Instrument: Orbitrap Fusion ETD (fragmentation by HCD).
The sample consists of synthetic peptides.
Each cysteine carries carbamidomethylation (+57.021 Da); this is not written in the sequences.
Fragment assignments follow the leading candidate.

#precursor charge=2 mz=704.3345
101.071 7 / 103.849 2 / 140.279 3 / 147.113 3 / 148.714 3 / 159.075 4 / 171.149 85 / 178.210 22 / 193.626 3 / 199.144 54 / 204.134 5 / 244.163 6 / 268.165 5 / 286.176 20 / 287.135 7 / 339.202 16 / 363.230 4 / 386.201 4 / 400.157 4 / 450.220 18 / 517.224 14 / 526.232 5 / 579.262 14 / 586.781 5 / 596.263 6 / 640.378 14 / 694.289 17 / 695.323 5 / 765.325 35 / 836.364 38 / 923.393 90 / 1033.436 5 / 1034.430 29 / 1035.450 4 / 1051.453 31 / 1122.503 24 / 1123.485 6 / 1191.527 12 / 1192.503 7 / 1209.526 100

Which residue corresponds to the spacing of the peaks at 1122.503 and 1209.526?
That is a gap of 87.023, so it matches serine (S) (residue mass 87.032).

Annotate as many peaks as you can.
| m/z | ion |
|---|---|
| 101.071 | Imm-Q |
| 147.113 | y1 |
| 159.075 | internal SA |
| 171.149 | a2 |
| 199.144 | b2 |
| 268.165 | b3-18 |
| 286.176 | b3 |
| 287.135 | internal SAQ |
| 339.202 | b4-18 |
| 386.201 | internal VSAQ |
| 450.220 | y4 |
| 517.224 | y10-18^2 |
| 526.232 | y10^2 |
| 579.262 | y5 |
| 596.263 | y12-18^2 |
| 694.289 | y6 |
| 695.323 | prec-18^2 |
| 765.325 | y7 |
| 836.364 | y8 |
| 923.393 | y9 |
| 1033.436 | y10-18 |
| 1034.430 | y10-17 |
| 1035.450 | y10-17 M+1 |
| 1051.453 | y10 |
| 1122.503 | y11 |
| 1192.503 | y12-17 |
| 1209.526 | y12 |

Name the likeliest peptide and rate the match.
{"VVSAQSAADESSEK": "almost certain"}

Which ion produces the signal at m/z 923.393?
The ion at m/z 923.393 is y9, corresponding to the last 9 residues (SAADESSEK), charge 1+.

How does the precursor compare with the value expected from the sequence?
+1.4 ppm, based on a calculated m/z of 704.3335.